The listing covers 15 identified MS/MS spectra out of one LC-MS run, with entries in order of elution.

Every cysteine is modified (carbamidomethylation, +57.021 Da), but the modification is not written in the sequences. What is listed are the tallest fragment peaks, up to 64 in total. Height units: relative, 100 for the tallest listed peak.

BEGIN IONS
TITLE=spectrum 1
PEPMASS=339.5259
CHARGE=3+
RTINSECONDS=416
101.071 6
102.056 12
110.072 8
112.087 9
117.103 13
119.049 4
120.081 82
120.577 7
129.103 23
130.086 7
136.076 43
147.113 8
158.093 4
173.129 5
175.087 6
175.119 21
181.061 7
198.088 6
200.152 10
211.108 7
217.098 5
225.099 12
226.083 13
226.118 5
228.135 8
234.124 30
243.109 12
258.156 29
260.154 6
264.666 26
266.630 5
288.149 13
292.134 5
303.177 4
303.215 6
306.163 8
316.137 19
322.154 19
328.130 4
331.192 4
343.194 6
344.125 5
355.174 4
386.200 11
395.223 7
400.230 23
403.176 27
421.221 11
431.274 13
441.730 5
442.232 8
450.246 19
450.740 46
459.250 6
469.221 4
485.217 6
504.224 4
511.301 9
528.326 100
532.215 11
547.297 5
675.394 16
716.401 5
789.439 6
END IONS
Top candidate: VQNFPQRK, very high, 99%
Bonds covered: 7 of 7
Annotation: 147.11: y1, 303.22: y2, 431.27: y3, 528.33: y4, 264.67: y4 2+, 675.39: y5, 789.44: y6, 395.22: y6 2+, 459.25: y7 2+, 228.14: b2, 129.10: y1-H2O, 130.09: y1-NH3, 511.30: y4-NH3, 450.74: y7-NH3 2+, 211.11: b2-NH3, 101.07: immonium Q, 112.09: immonium R-NH3, 120.08: immonium F

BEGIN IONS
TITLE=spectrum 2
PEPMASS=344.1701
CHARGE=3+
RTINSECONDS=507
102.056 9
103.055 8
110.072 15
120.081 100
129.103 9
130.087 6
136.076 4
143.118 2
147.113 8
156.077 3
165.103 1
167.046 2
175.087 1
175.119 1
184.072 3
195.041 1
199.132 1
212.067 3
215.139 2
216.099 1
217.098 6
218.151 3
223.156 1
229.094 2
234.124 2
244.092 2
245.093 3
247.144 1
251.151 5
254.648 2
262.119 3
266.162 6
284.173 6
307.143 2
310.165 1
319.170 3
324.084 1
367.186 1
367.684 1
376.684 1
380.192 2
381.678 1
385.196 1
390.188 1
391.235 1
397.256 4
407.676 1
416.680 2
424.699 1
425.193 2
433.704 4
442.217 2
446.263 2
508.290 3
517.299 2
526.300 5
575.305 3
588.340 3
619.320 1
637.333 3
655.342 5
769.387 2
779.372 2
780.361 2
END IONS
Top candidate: FNNEELHK, very high, 99%
Bonds covered: 7 of 7
Annotation: 147.11: y1, 284.17: y2, 397.26: y3, 199.13: y3 2+, 526.30: y4, 655.34: y5, 769.39: y6, 385.20: y6 2+, 442.22: y7 2+, 262.12: b2, 129.10: y1-H2O, 130.09: y1-NH3, 266.16: y2-H2O, 508.29: y4-H2O, 254.65: y4-H2O 2+, 637.33: y5-H2O, 319.17: y5-H2O 2+, 376.68: y6-NH3 2+, 433.70: y7-NH3 2+, 245.09: b2-NH3, 234.12: a2, 216.10: internal-NE-CO, 223.16: internal-LH-CO, 229.09: internal-NN, 244.09: internal-NE, 251.15: internal-LH, 380.19: internal-ELH, 102.06: immonium E, 110.07: immonium H, 120.08: immonium F

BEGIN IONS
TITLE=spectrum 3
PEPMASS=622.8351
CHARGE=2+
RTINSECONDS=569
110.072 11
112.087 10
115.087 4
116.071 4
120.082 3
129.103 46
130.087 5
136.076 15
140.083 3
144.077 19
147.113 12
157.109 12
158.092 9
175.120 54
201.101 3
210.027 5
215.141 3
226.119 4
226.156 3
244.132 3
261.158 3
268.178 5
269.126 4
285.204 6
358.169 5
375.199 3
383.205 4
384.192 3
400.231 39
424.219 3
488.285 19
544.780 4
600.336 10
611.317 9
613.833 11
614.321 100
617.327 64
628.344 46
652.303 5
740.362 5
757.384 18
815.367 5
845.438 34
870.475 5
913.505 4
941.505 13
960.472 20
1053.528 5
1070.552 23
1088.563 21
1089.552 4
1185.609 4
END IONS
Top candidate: RKDIDELAER, very high, 99%
Bonds covered: 8 of 9
Annotation: 175.12: y1, 375.20: y3, 488.29: y4, 617.33: y5, 845.44: y7, 960.47: y8, 1088.56: y9, 544.78: y9 2+, 285.20: b2, 400.23: b3, 628.34: b5, 757.38: b6, 870.48: b7, 941.51: b8, 1070.55: b9, 157.11: y1-H2O, 158.09: y1-NH3, 268.18: b2-NH3, 383.21: b3-NH3, 611.32: b5-NH3, 740.36: b6-NH3, 1053.53: b9-NH3, 613.83: p-H2O 2+, 614.32: p-NH3 2+, 244.13: internal-KD, 112.09: immonium R-NH3

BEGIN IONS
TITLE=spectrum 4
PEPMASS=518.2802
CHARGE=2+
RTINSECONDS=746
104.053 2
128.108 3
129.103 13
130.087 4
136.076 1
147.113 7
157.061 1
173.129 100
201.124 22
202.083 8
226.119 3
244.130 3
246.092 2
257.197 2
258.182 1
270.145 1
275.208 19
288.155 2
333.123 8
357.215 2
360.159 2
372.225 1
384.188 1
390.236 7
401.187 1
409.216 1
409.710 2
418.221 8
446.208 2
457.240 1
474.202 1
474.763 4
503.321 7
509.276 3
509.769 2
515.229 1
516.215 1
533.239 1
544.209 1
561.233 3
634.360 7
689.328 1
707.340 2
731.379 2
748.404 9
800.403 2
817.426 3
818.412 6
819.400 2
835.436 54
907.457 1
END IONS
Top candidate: SLSNMLDKK, very high, 99%
Bonds covered: 8 of 8
Annotation: 147.11: y1, 275.21: y2, 390.24: y3, 503.32: y4, 634.36: y5, 748.40: y6, 835.44: y7, 418.22: y7 2+, 474.76: y8 2+, 201.12: b2, 288.16: b3, 533.24: b5, 129.10: y1-H2O, 130.09: y1-NH3, 257.20: y2-H2O, 258.18: y2-NH3, 372.23: y3-H2O, 731.38: y6-NH3, 817.43: y7-H2O, 818.41: y7-NH3, 409.22: y7-H2O 2+, 409.71: y7-NH3 2+, 270.15: b3-H2O, 384.19: b4-H2O, 515.23: b5-H2O, 516.22: b5-NH3, 173.13: a2, 509.28: p-H2O 2+, 509.77: p-NH3 2+, 202.08: internal-SN, 244.13: internal-DK, 246.09: internal-NM, 333.12: internal-SNM, 357.22: internal-LDK, 360.16: internal-MLD, 446.21: internal-LSNM, 474.20: internal-NMLD, 104.05: immonium M

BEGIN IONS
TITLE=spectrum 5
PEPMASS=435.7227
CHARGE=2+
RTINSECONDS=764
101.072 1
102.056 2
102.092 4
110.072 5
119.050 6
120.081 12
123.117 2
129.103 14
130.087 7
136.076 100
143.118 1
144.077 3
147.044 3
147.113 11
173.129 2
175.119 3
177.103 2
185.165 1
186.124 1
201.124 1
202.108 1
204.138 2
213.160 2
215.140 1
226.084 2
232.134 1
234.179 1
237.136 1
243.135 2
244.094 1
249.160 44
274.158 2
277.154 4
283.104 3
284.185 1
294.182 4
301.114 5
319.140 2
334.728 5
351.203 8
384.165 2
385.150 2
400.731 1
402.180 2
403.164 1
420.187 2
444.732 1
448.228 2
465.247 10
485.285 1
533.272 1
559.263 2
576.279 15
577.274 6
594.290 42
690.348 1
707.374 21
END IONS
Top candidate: YIENGFK, very high, 99%
Bonds covered: 6 of 6
Annotation: 147.11: y1, 294.18: y2, 351.20: y3, 465.25: y4, 594.29: y5, 707.37: y6, 277.15: b2, 129.10: y1-H2O, 130.09: y1-NH3, 576.28: y5-H2O, 690.35: y6-NH3, 249.16: a2, 215.14: internal-IE-CO, 226.08: internal-EN-H2O, 243.14: internal-IE, 244.09: internal-EN, 283.10: internal-ENG-H2O, 301.11: internal-ENG, 319.14: internal-NGF, 102.06: immonium E, 120.08: immonium F, 136.08: immonium Y

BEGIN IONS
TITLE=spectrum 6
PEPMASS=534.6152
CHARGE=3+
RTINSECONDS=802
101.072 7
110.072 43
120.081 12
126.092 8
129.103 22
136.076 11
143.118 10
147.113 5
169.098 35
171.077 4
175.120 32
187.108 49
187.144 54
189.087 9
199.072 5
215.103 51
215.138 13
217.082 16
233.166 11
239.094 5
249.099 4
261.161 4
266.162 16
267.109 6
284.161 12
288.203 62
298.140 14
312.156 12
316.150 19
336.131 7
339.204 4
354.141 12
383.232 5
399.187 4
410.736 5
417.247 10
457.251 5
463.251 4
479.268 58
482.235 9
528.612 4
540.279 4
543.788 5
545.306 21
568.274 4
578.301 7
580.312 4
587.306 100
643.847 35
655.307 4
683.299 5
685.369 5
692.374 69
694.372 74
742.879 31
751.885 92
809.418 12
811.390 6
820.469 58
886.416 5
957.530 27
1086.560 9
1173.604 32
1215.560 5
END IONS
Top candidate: VDTISEHKFQEIR, very high, 99%
Bonds covered: 12 of 12
Annotation: 175.12: y1, 288.20: y2, 417.25: y3, 545.31: y4, 692.37: y5, 820.47: y6, 410.74: y6 2+, 957.53: y7, 479.27: y7 2+, 543.79: y8 2+, 1173.60: y9, 587.31: y9 2+, 643.85: y10 2+, 694.37: y11 2+, 463.25: y11 3+, 751.89: y12 2+, 215.10: b2, 316.15: b3, 578.30: y9-H2O 2+, 685.37: y11-H2O 2+, 742.88: y12-H2O 2+, 298.14: b3-H2O, 187.11: a2, 528.61: p-H2O 3+, 187.14: internal-TI-CO, 189.09: internal-DT-CO, 199.07: internal-DT-H2O, 215.14: internal-TI, 217.08: internal-DT, 249.10: internal-EH-H2O, 266.16: internal-HK, 267.11: internal-EH, 336.13: internal-SEH-H2O, 354.14: internal-SEH, 482.24: internal-SEHK, 101.07: immonium Q, 110.07: immonium H, 120.08: immonium F

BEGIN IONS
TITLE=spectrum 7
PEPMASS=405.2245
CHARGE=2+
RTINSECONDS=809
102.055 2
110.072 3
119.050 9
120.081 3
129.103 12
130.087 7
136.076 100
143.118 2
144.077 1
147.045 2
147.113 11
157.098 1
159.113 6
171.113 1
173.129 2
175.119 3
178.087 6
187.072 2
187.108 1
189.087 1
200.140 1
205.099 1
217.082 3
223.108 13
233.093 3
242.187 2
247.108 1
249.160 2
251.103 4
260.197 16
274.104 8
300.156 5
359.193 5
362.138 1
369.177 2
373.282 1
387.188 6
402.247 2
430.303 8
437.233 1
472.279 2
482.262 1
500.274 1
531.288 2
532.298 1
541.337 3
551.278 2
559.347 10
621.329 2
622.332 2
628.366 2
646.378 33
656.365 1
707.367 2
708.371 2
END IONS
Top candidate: YSEGILK, very high, 99%
Bonds covered: 6 of 6
Annotation: 147.11: y1, 260.20: y2, 373.28: y3, 430.30: y4, 559.35: y5, 646.38: y6, 251.10: b2, 129.10: y1-H2O, 130.09: y1-NH3, 242.19: y2-H2O, 541.34: y5-H2O, 628.37: y6-H2O, 233.09: b2-H2O, 362.14: b3-H2O, 223.11: a2, 143.12: internal-GI-CO, 171.11: internal-GI, 187.07: internal-EG, 189.09: internal-SE-CO, 217.08: internal-SE, 274.10: internal-SEG, 300.16: internal-EGI, 387.19: internal-SEGI, 102.06: immonium E, 136.08: immonium Y

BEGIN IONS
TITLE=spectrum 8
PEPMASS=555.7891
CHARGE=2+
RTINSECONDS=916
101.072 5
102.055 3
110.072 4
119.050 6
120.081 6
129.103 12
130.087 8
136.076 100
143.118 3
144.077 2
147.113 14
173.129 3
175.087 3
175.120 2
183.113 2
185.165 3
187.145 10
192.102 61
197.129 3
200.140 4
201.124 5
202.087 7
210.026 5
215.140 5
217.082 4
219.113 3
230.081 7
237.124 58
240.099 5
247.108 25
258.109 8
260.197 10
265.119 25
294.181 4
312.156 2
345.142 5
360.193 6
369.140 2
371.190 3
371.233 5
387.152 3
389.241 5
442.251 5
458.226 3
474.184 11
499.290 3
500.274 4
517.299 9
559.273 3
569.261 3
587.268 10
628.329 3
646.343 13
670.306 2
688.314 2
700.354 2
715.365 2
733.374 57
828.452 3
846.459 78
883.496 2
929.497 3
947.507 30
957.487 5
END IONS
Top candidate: YTLSEQEIK, very high, 99%
Bonds covered: 8 of 8
Annotation: 147.11: y1, 260.20: y2, 389.24: y3, 517.30: y4, 646.34: y5, 733.37: y6, 846.46: y7, 947.51: y8, 265.12: b2, 129.10: y1-H2O, 130.09: y1-NH3, 371.23: y3-H2O, 499.29: y4-H2O, 500.27: y4-NH3, 628.33: y5-H2O, 715.37: y6-H2O, 828.45: y7-H2O, 929.50: y8-H2O, 247.11: b2-H2O, 360.19: b3-H2O, 237.12: a2, 173.13: internal-LS-CO, 183.11: internal-LS-H2O, 187.15: internal-TL-CO, 197.13: internal-TL-H2O, 201.12: internal-LS, 215.14: internal-TL, 217.08: internal-SE, 240.10: internal-EQ-H2O, 258.11: internal-EQ, 345.14: internal-SEQ, 369.14: internal-EQE-H2O, 387.15: internal-EQE, 458.23: internal-LSEQ, 474.18: internal-SEQE, 101.07: immonium Q, 102.06: immonium E, 136.08: immonium Y

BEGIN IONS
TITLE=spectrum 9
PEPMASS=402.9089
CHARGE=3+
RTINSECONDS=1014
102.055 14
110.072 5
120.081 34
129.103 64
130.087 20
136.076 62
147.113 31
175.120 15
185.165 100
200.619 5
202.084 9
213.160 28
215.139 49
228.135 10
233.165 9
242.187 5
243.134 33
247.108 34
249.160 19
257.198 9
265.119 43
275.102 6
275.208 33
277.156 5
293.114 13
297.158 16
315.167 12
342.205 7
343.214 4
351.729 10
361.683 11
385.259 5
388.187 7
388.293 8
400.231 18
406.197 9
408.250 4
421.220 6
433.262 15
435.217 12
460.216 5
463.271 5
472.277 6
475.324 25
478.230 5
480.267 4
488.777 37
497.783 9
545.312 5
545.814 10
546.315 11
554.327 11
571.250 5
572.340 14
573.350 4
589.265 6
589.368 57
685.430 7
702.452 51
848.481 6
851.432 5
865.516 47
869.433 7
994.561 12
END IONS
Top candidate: VLEYLNSIKK, very high, 99%
Bonds covered: 9 of 9
Annotation: 147.11: y1, 275.21: y2, 388.29: y3, 475.32: y4, 589.37: y5, 702.45: y6, 351.73: y6 2+, 865.52: y7, 433.26: y7 2+, 994.56: y8, 497.78: y8 2+, 554.33: y9 2+, 213.16: b2, 342.21: b3, 129.10: y1-H2O, 130.09: y1-NH3, 257.20: y2-H2O, 572.34: y5-NH3, 685.43: y6-NH3, 343.21: y6-NH3 2+, 488.78: y8-H2O 2+, 545.81: y9-NH3 2+, 185.17: a2, 202.08: internal-NS, 215.14: internal-LE-CO, 228.14: internal-LN, 242.19: internal-IK, 243.13: internal-LE, 249.16: internal-YL-CO, 265.12: internal-EY-CO, 275.10: internal-EY-H2O, 277.16: internal-YL, 293.11: internal-EY, 297.16: internal-LNS-H2O, 315.17: internal-LNS, 388.19: internal-LEY-H2O, 406.20: internal-LEY, 478.23: internal-YLNS, 102.06: immonium E, 136.08: immonium Y, 546.32: y9-NH3 2+ 13C

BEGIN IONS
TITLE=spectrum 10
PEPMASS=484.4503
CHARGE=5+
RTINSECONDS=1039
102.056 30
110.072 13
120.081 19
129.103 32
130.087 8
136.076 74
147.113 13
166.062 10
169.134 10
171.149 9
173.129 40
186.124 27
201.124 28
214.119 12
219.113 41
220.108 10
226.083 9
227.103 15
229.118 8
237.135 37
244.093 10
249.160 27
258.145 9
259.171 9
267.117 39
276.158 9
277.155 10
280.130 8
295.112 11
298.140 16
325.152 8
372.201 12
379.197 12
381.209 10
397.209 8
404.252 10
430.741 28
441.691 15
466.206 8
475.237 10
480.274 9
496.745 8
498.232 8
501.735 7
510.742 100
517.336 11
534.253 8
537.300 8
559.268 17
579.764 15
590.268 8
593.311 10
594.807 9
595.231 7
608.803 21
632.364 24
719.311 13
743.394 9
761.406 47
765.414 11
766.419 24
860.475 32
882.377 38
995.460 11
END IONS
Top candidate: VHNDEKPEAPVENVVEDLKEK, very high, 99%
Bonds covered: 14 of 20
Annotation: 147.11: y1, 276.16: y2, 404.25: y3, 517.34: y4, 259.17: y4 2+, 632.36: y5, 761.41: y6, 381.21: y6 2+, 860.48: y7, 430.74: y7 2+, 480.27: y8 2+, 537.30: y9 2+, 237.14: b2, 466.21: b4, 510.74: b9 2+, 559.27: b10 2+, 608.80: b11 2+, 129.10: y1-H2O, 130.09: y1-NH3, 258.15: y2-H2O, 743.39: y6-H2O, 372.20: y6-H2O 2+, 501.74: b9-H2O 2+, 280.13: internal-PEA-H2O, 298.14: internal-PEA, 397.21: internal-EAPV, 102.06: immonium E, 110.07: immonium H
Probable co-eluting peptide: YMYLYEDHYR (3+, m/z 484.88): 295.11: b2, 590.27: y4, 719.31: y5, 882.38: y6, 995.46: y7

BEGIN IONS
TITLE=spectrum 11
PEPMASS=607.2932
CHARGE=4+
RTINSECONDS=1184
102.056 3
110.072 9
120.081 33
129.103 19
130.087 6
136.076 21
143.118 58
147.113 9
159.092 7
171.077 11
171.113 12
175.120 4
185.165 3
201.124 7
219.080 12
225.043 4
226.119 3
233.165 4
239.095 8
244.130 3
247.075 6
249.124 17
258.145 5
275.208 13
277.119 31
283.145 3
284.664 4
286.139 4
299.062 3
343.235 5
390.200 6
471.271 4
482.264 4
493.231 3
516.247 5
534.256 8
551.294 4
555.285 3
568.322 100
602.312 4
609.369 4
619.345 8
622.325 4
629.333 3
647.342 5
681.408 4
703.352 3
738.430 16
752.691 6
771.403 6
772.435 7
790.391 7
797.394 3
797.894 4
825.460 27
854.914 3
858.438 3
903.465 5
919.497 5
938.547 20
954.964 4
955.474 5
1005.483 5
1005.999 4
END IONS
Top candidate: GIDMTSLDHDKQWQFYADKK, very high, 99%
Bonds covered: 10 of 19
Annotation: 147.11: y1, 275.21: y2, 771.40: y6, 797.39: y12 2+, 854.91: y13 2+, 954.96: y15 2+, 1005.48: y16 2+, 752.69: y18 3+, 790.39: y19 3+, 171.11: b2, 286.14: b3, 129.10: y1-H2O, 130.09: y1-NH3, 143.12: a2, 258.15: a3, 110.07: immonium H, 120.08: immonium F, 136.08: immonium Y, 159.09: immonium W, 797.89: y12 2+ 13C, 955.47: y15 2+ 13C

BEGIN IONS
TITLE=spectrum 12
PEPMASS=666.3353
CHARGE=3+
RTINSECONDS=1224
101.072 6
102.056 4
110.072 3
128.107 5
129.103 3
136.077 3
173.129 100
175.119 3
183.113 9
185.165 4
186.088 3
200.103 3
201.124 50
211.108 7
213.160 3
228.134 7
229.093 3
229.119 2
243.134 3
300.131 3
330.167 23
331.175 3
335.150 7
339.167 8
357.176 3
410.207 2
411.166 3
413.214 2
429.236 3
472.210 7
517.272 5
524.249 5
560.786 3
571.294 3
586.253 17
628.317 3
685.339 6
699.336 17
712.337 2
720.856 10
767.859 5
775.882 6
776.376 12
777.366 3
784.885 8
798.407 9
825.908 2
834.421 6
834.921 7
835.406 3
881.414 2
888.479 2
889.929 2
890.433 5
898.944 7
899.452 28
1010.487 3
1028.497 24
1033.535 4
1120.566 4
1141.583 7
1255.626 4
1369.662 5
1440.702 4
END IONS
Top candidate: SIEVQANNLETVINHCR, very high, 99%
Bonds covered: 15 of 16
Annotation: 175.12: y1, 335.15: y2, 472.21: y3, 586.25: y4, 699.34: y5, 798.41: y6, 899.45: y7, 1028.50: y8, 1141.58: y9, 571.29: y9 2+, 1255.63: y10, 628.32: y10 2+, 1369.66: y11, 685.34: y11 2+, 1440.70: y12, 720.86: y12 2+, 784.89: y13 2+, 834.42: y14 2+, 898.94: y15 2+, 201.12: b2, 330.17: b3, 429.24: b4, 1010.49: y8-H2O, 712.34: y12-NH3 2+, 775.88: y13-H2O 2+, 776.38: y13-NH3 2+, 825.91: y14-NH3 2+, 889.93: y15-H2O 2+, 890.43: y15-NH3 2+, 183.11: b2-H2O, 173.13: a2, 185.17: internal-VI-CO, 186.09: internal-AN, 200.10: internal-QA, 211.11: internal-EV-H2O, 213.16: internal-VI, 228.13: internal-VQ, 229.09: internal-NN, 229.12: internal-EV, 243.13: internal-IE, 300.13: internal-ANN, 339.17: internal-EVQ-H2O, 357.18: internal-EVQ, 413.21: internal-VQAN, 101.07: immonium Q, 102.06: immonium E, 110.07: immonium H, 834.92: y14 2+ 13C

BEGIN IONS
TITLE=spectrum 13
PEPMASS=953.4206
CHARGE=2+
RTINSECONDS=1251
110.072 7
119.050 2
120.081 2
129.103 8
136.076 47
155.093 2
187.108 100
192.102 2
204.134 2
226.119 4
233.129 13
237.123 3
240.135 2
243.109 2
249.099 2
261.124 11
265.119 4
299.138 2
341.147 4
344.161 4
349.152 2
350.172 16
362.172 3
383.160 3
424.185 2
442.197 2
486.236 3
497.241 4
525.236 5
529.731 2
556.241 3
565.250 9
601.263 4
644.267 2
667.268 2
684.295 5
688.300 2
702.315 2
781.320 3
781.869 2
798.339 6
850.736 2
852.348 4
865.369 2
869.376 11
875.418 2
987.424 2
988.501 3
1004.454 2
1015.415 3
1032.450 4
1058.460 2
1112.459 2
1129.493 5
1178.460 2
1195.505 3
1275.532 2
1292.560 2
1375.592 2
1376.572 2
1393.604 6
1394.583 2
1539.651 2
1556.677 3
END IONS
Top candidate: YTPYPQDTNQNAYYPA, high, 90%
Bonds covered: 7 of 15
Annotation: 187.11: y2, 350.17: y3, 265.12: b2, 362.17: b3, 525.24: b4, 865.37: b7, 1393.60: b12, 1556.68: b13, 344.16: b3-H2O, 1375.59: b12-H2O, 1376.57: b12-NH3, 1539.65: b13-NH3, 237.12: a2, 497.24: a4, 226.12: internal-PQ, 233.13: internal-PY-CO, 243.11: internal-NQ, 261.12: internal-PY, 341.15: internal-PQD, 349.15: internal-NAY, 424.19: internal-YYP, 442.20: internal-PQDT, 486.24: internal-PYPQ, 556.24: internal-PQDTN, 601.26: internal-PYPQD, 684.30: internal-PQDTNQ, 702.32: internal-PYPQDT, 136.08: immonium Y

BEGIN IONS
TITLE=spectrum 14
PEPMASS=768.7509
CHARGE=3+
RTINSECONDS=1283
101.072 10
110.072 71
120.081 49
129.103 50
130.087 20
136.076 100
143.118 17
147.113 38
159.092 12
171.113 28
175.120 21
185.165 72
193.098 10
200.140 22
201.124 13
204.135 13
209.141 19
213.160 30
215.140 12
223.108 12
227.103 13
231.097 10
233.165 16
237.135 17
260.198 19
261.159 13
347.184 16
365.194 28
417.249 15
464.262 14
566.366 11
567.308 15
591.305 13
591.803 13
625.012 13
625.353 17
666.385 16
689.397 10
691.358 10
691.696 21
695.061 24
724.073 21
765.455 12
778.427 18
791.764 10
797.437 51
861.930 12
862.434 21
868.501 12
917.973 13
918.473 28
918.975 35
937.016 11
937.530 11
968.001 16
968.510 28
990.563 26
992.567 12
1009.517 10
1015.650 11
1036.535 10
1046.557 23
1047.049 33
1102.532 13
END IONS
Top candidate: VITEETGLKLDDPQVVSYLGK, high, 90%
Bonds covered: 7 of 20
Annotation: 147.11: y1, 204.14: y2, 567.31: y5, 666.39: y6, 765.46: y7, 990.56: y9, 1046.56: y19 2+, 213.16: b2, 129.10: y1-H2O, 130.09: y1-NH3, 185.17: a2, 101.07: immonium Q, 136.08: immonium Y

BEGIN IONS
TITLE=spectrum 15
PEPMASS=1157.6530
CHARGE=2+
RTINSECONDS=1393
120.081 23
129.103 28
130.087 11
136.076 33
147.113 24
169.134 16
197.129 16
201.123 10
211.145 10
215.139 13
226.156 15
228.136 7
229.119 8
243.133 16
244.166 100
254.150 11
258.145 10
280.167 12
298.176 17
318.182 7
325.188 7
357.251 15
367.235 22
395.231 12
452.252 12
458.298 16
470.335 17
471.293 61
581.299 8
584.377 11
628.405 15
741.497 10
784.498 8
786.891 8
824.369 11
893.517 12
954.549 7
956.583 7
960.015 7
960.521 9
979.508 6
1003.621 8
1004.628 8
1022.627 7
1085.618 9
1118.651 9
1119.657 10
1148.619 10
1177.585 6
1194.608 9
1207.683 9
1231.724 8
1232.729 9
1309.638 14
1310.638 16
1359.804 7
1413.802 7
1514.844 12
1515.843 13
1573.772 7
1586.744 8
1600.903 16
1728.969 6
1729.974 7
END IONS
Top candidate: ELFPVTLTNTLETASLLPVQK, very high, 99%
Bonds covered: 10 of 20
Annotation: 147.11: y1, 471.29: y4, 584.38: y5, 784.50: y7, 956.58: y9, 1085.62: y10, 1413.80: y13, 1514.84: y14, 1728.97: y16, 243.13: b2, 129.10: y1-H2O, 130.09: y1-NH3, 258.15: y2-NH3, 954.55: y18-NH3 2+, 215.14: a2, 280.17: internal-PVT-H2O, 298.18: internal-PVT, 325.19: internal-PVQ, 120.08: immonium F, 1515.84: y14 13C, 1729.97: y16 13C

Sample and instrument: Sampled organism(s): Plasmodium falciparum 3D7. The study characterizes histone post-translational modifications in Plasmodium falciparum gametocytes across development. Histones were extracted from early (day 4, stage II), middle (day 8, stage III-IV) and late (day 12, stage V) gametocytes and analysed by mass spectrometry. Saponin-released gametocytes lysed in Triton buffer; histones acid-extracted (0.25 M HCl), TCA-precipitated, separated by SDS-PAGE, three gel slices digested with trypsin, chymotrypsin or elastase; NanoAcquity nanoLC coupled to Q Exactive Plus Orbitrap MS/MS. Recorded for this sample: strain: 3D7; material: gametocytes; extract: acid-extracted histones, in-gel digest. Proteins were proteolysed with trypsin. The mass spectrometer was Q Exactive Plus.